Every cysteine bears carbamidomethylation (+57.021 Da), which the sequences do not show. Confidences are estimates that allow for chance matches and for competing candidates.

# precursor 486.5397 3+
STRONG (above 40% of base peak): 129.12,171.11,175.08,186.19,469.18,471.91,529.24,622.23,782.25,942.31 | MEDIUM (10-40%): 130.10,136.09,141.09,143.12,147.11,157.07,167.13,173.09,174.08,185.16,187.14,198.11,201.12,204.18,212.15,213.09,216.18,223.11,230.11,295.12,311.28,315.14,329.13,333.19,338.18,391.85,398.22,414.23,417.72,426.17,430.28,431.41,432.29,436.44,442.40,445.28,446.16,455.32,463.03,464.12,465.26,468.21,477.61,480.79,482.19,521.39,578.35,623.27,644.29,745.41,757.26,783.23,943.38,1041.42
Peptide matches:
1. NSTNVCCHFYR (99%)
Elemental formula: C60H88N20O19S2 | Intensity explained: 30% | Neutral mass: 1456.597 Da
Ions assigned: 175.08 -> y1 +R, 338.18 -> y2 +Y, 622.23 -> y4 +HF, 782.25 -> y5 +C, 391.85 -> y5(2+), 942.31 -> y6 +C, 471.91 -> y6(2+), 1041.42 -> y7 +V, 521.39 -> y7(2+), 578.35 -> y8(2+) +N, 157.07 -> y1-18, 468.21 -> y3-17, 480.79 -> prec-18(3+), 136.09 -> imm. Y, 623.27 -> y4+i, 783.23 -> y5+i, 943.38 -> y6+i

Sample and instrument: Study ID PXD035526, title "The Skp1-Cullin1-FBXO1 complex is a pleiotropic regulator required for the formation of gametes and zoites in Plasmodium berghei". Species: Plasmodium berghei anka. The study examines the role of the SKP1/Cullin1/FBXO1 E3 ubiquitin ligase complex across Plasmodium berghei development. These runs are anti-HA co-immunoprecipitations of HA-tagged complex components (for example RBX1, SKP1, FBXO1, FBXL2, CDPK1) from purified gametocytes or ookinetes, compared with untagged wild-type controls, to identify interacting proteins. The sample: strain: ANKA; extract: anti-HA co-immunoprecipitation. Fragment masses are of low resolution, good to about 0.5 m/z.